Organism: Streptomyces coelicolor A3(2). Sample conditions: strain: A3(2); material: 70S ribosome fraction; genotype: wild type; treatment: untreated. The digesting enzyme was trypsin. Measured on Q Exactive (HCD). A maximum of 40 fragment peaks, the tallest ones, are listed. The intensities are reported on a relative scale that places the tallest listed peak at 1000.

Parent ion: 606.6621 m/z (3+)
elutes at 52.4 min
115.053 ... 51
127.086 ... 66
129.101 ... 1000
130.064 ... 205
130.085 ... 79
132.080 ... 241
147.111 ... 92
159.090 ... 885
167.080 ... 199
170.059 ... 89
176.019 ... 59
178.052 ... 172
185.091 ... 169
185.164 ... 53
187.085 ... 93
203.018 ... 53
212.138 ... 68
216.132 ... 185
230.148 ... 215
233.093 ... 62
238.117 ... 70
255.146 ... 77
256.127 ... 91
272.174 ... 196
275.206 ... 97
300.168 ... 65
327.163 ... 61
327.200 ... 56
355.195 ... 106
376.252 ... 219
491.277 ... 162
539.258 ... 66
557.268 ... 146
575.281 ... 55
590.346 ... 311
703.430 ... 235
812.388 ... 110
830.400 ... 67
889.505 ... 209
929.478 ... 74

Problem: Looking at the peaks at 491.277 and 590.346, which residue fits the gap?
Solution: The spacing comes out at 99.069. That corresponds to valine (V), residue mass 99.068.

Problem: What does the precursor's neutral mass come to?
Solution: The value is 1816.964 Da, the product of (m/z − 1.00728) and 3.

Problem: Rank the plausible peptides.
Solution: EMSKVPSAVWIVDTKK
Est. probability: 99%

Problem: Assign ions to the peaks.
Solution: y(1)-18 (129.101), y(1)-17 (130.085), y(1) (147.111), imm(W) (159.090), PS-18 internal (167.080), PS internal (185.091), TK-18 internal (212.138), SK internal (216.132), TK internal (230.148), a(2) (233.093), PSA-18 internal (238.117), PSA internal (256.127), WI-28 internal (272.174), y(2) (275.206), WI internal (300.168), VPSA internal (355.195), y(3) (376.252), y(4) (491.277), b(5)-18 (557.268), b(5) (575.281), y(5) (590.346), y(6) (703.430), b(8)-18 (812.388), b(8) (830.400), y(7) (889.505)

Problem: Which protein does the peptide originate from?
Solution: Small ribosomal subunit protein uS2 (rpsB, O31212), residues 154 to 169.